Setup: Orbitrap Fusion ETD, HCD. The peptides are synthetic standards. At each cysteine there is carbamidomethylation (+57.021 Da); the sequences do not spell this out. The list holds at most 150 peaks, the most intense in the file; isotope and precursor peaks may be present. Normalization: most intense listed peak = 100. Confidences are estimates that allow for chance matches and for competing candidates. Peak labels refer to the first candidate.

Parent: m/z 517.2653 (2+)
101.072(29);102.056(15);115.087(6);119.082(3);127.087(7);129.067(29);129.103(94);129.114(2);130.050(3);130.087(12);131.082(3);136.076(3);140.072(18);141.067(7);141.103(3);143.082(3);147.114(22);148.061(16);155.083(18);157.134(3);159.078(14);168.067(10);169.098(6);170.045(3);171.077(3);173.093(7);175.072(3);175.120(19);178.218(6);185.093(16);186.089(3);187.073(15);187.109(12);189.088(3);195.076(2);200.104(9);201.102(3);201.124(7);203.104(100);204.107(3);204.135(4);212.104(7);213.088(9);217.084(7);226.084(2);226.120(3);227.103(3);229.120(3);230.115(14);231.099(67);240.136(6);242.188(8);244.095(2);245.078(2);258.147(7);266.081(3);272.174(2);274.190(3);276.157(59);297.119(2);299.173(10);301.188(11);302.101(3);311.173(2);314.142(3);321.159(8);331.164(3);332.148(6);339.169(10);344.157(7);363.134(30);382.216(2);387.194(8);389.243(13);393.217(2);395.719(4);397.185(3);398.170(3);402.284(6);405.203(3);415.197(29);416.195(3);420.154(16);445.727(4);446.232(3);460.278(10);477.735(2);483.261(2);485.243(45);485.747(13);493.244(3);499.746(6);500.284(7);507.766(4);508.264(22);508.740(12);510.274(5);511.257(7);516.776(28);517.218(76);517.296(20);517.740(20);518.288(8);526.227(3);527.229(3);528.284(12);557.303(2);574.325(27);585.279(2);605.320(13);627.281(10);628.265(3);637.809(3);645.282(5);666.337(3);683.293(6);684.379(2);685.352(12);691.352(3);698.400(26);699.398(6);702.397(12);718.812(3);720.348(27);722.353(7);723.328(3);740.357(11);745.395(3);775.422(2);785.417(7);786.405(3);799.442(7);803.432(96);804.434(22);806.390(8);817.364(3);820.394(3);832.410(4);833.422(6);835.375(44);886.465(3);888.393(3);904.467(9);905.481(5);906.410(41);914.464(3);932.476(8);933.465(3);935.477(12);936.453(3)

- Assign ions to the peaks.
  101.07 [Imm-Q], 102.06 [Imm-E], 130.05 [y1-H2O], 148.06 [y1], 203.10 [a2], 204.11 [a2 M+1], 213.09 [b2-H2O], 231.10 [b2], 258.15 [y2-H2O], 276.16 [y2], 299.17 [int(NAL)], 314.14 [b3-H2O], 332.15 [b3], 344.16 [int(TQN)], 389.24 [y3], 393.22 [y7-H2O²⁺], 415.20 [int(TQNA)], 416.20 [int(TQNA) M+1], 460.28 [y4], 508.26 [p-H2O²⁺], 557.30 [y5-NH3], 574.33 [y5], 627.28 [b6-H2O], 628.27 [b6-NH3], 645.28 [b6], 684.38 [y6-H2O], 685.35 [y6-NH3], 740.36 [b7-H2O], 785.42 [y7-H2O], 786.41 [y7-NH3], 803.43 [y7], 804.43 [y7 M+1], 886.47 [b8], 914.46 [y8-H2O], 932.48 [y8], 933.47 [y8 M+1]

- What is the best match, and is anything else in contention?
  TETQNALKE (firm)

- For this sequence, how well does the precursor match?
  The calculated m/z equals 517.2617; accordingly, the error equals +7.1 ppm.

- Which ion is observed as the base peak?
  Ion a2 is the peak at m/z 203.104: the first 2 residues (TE), charge 1+, minus CO.